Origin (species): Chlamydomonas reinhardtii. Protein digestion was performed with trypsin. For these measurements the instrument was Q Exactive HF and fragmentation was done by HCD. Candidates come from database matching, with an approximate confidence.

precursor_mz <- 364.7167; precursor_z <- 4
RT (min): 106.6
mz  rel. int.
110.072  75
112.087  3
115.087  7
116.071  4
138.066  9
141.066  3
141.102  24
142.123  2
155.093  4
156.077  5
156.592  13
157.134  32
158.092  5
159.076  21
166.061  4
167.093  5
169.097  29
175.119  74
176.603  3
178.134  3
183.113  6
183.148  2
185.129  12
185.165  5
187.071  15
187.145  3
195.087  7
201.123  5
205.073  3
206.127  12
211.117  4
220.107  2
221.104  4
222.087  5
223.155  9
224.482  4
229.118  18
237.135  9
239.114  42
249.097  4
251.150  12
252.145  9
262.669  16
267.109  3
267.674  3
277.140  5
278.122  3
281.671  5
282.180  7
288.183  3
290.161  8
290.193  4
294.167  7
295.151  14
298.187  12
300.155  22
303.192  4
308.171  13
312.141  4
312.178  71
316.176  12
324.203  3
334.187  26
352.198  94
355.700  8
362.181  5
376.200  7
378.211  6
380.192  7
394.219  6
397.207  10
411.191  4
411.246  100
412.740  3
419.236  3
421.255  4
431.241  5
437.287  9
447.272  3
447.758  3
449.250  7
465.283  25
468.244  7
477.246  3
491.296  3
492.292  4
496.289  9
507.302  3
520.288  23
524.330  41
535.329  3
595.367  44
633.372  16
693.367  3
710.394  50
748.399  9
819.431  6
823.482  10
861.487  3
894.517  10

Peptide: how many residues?
The peptide is 13 residues long.

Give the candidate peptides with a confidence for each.
LTHLPALDALVHR
Certainty: 0.99
Other possibilities: nothing close

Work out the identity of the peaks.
[(110.07, "Imm-H"), (112.09, "Imm-R-NH3"), (141.10, "internal-PA-CO"), (156.59, "y2++"), (157.13, "internal-AL-CO"), (158.09, "y1-NH3"), (159.08, "internal-DA-CO"), (169.10, "internal-PA"), (175.12, "y1"), (176.60, "b3++"), (185.13, "internal-AL"), (187.07, "internal-DA"), (187.15, "a2"), (201.12, "internal-LD-CO"), (206.13, "y3++"), (211.12, "internal-TH-CO"), (221.10, "internal-TH-H2O"), (223.16, "internal-HL-CO"), (229.12, "internal-LD"), (237.14, "internal-VH"), (239.11, "internal-TH"), (251.15, "internal-HL"), (262.67, "y4++"), (281.67, "b5++"), (282.18, "internal-LPA"), (294.17, "y2-H2O"), (295.15, "y2-NH3"), (298.19, "y5++"), (300.16, "internal-ALD"), (312.18, "y2"), (324.20, "a3"), (334.19, "b3-H2O"), (352.20, "b3"), (355.70, "y6++"), (394.22, "y3-NH3"), (397.21, "internal-PALD"), (411.25, "y3"), (421.26, "internal-ALVH"), (431.24, "b8++"), (437.29, "a4"), (447.27, "b4-H2O"), (447.76, "y8++"), (449.25, "internal-THLP"), (465.28, "b4"), (468.24, "internal-PALDA"), (496.29, "y9++"), (507.30, "y4-NH3"), (524.33, "y4"), (595.37, "y5"), (633.37, "b6"), (693.37, "y6-NH3"), (710.39, "y6"), (823.48, "y7"), (861.49, "b8"), (894.52, "y8")]

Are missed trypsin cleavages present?
Count: 0.

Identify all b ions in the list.
b3, b4, b5, b6 and b8.